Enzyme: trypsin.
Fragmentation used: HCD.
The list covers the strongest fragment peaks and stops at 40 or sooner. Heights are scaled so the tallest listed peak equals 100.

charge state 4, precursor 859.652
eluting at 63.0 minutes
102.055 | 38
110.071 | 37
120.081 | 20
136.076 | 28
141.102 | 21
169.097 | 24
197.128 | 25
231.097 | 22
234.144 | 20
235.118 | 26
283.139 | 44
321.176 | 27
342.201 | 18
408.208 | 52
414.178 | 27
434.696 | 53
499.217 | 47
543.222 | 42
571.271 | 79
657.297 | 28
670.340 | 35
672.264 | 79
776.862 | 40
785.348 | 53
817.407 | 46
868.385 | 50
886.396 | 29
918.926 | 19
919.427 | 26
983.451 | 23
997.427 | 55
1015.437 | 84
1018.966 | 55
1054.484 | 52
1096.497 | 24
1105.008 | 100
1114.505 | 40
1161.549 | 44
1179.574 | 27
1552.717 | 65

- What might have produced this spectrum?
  {"PANMEELTEVITAAEFHPHQC(cam)NVFVYSSSK": "99%"}

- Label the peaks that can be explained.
  234.144 -> y2, 321.176 -> y3, 408.208 -> y4, 571.271 -> y5, 670.340 -> y6, 817.407 -> y7, 1552.717 -> y13, 776.862 -> y13++, 918.926 -> y15++, 983.451 -> y16++, 1018.966 -> y17++, 1054.484 -> y18++, 1105.008 -> y19++, 1161.549 -> y20++, 169.097 -> b2, 283.139 -> b3, 414.178 -> b4, 543.222 -> b5, 672.264 -> b6, 785.348 -> b7, 886.396 -> b8, 1015.437 -> b9, 1114.505 -> b10, 868.385 -> b8-H2O, 997.427 -> b9-H2O, 1096.497 -> b10-H2O, 141.102 -> a2, 231.097 -> int. TE, 235.118 -> int. HP, 342.201 -> int. EVI, 102.055 -> E immonium, 110.071 -> H immonium, 120.081 -> F immonium, 136.076 -> Y immonium, 919.427 -> y15++ iso1